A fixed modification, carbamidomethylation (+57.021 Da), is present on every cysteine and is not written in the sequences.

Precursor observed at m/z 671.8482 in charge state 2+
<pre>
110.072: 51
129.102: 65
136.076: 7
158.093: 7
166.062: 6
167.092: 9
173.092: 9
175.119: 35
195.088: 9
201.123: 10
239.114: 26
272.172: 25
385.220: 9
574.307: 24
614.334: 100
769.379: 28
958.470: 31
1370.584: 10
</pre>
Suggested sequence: DLRPATDYHVR 90%
Molecular formula: C58H91N19O18; Mass error: +2.2 ppm; Matched intensity: 67%; Precursor neutral mass: 1341.682 Da; Order not fixed by the main ion series: L2-R3, P4-D7, Y8-V10
Identified fragments: {"110.072": "immonium H", "136.076": "immonium Y", "158.093": "y(1)-NH3", "173.092": "internal AT", "175.119": "y(1)", "201.123": "a(2)", "385.220": "b(3)", "574.307": "y(4)", "614.334": "y(10)^2+", "769.379": "b(7)", "958.470": "y(8)"}

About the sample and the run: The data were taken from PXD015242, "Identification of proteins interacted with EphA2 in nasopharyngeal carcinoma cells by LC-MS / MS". The biological material was derived from Homo sapiens. Recorded for this sample: strain: 5-8F nasopharyngeal carcinoma cell line; material: cell lysate; health: nasopharyngeal carcinoma; extract: anti-EphA2 co-immunoprecipitate, SDS-PAGE in-gel tryptic digest. The protein sample was treated with trypsin for digestion. The instrument in this experiment was Q Exactive; ions were fragmented by HCD.